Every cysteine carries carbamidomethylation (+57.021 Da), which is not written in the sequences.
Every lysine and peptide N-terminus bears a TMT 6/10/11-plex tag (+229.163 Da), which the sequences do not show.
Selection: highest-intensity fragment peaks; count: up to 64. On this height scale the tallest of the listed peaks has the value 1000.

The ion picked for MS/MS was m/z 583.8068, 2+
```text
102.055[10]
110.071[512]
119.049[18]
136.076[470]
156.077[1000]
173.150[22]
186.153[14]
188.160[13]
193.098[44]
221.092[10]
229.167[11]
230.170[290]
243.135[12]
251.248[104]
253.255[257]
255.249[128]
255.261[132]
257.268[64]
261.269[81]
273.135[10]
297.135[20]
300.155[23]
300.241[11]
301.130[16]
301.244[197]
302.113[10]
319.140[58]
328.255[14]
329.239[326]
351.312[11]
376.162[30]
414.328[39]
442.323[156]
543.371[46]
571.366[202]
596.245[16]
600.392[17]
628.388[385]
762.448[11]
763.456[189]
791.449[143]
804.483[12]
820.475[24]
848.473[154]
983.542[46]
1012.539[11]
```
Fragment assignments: 156.077: y1; 319.140: y2; 376.162: y3; 596.245: y5; 329.239: b1; 442.323: b2; 571.366: b3; 628.388: b4; 791.449: b5; 848.473: b6; 301.130: y2-H2O; 301.244: a1; 414.328: a2; 543.371: a3; 600.392: a4; 763.456: a5; 820.475: a6; 193.098: internal GY-CO; 221.092: internal GY; 243.135: internal IE; 300.155: internal IEG; 102.055: imm. E; 110.071: imm. H; 136.076: imm. Y; 230.170: cleaved tag
What it could be:
1. VIEGYGYH 99%
Molecular formula: C52[13C]4H80N11[15N]O15; Calculated mass: 1165.5971 Da; Error: +1.7 ppm; Share of listed intensity explained: 81%; Cleavages seen: 7 of 7; Protein: Large ribosomal subunit protein uL13 (MGAL_10B071448, A0A8B6G7J5); Protein positions: 196-203; Neutral mass: 1165.599 Da; Stretches of unproven order: none

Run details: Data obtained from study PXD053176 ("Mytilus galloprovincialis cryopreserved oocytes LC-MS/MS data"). Source organism: Mytilus galloprovincialis. The sample: material: oocytes; multiplexed conditions: seawater control, DMSO 1.5 M, ethylene glycol 1.5 M, each cryoprotectant with flash freezing or monitored slow freezing; fraction: 2. For digestion, trypsin was used. Instrument used: LTQ Orbitrap Elite.